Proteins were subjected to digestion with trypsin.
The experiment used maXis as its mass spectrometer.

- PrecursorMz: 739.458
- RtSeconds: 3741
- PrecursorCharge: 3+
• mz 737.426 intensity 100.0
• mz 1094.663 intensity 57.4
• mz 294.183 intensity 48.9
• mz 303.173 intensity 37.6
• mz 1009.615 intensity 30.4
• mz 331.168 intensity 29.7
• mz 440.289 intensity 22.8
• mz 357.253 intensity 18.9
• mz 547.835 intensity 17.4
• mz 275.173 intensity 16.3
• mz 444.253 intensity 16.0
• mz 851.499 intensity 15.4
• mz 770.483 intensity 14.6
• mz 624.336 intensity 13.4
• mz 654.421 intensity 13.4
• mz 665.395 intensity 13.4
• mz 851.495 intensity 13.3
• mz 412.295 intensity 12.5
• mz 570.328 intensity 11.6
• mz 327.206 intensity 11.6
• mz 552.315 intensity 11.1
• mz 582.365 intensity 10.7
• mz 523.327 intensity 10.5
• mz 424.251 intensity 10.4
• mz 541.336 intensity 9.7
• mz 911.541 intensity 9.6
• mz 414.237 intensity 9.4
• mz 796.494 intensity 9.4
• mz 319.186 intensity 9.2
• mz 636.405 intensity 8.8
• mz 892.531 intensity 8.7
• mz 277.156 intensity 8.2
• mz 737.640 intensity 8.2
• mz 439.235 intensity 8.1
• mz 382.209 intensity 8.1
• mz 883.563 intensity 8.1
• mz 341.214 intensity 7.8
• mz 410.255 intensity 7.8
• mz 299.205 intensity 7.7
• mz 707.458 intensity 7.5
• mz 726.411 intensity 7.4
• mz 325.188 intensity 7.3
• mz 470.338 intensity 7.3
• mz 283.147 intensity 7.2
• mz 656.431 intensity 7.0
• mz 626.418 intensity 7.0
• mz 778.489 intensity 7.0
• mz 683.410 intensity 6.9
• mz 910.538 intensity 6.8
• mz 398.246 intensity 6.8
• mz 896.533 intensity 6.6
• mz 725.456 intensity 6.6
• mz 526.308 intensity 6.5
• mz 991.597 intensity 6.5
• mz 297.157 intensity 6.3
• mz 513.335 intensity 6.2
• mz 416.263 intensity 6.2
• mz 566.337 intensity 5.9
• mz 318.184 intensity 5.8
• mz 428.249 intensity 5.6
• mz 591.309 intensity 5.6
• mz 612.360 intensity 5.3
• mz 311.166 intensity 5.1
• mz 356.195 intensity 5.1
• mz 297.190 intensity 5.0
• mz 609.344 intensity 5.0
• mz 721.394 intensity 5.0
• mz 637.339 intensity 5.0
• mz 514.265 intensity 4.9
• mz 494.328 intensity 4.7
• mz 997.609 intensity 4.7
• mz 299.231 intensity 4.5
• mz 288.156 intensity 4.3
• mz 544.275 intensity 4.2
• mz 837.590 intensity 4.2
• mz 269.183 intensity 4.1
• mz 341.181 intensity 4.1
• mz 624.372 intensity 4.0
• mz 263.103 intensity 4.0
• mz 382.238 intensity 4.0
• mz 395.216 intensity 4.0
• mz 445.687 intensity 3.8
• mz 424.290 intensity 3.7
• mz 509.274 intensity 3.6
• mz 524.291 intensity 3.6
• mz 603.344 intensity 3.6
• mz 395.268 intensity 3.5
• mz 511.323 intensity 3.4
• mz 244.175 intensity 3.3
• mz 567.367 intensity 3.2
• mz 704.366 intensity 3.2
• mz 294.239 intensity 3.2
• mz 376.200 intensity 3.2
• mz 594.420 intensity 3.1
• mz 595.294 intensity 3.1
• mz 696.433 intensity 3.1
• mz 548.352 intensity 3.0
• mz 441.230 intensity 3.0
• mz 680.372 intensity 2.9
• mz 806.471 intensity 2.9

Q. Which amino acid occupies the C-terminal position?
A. Lysine, i.e. K.

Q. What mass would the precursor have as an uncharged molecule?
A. That works out to 2215.352 Da: (m/z − 1.00728) × 3.

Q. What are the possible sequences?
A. LLGGVTIAAGGVLPNINSVLLPK (almost certain, 99%)

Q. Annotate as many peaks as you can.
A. 325.19 int(LPN); 327.21 int(LGGV); 341.21 b4; 357.25 y3; 412.30 a5; 414.24 int(INSV); 439.24 int(PNIN); 440.29 b5; 470.34 y4; 523.33 b6-H2O; 541.34 b6; 547.84 y10^2; 636.41 b7-H2O; 654.42 b7; 656.43 y6; 707.46 b8-H2O; 725.46 b8; 770.48 y7; 778.49 b9-H2O; 796.49 b9; 883.56 y8; 892.53 b11-H2O; 910.54 b11; 991.60 b12-H2O; 997.61 y9; 1009.62 b12; 1094.66 y10

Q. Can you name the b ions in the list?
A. b4, b5, b6, b7, b8, b9, b11 and b12.

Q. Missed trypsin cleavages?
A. No, none.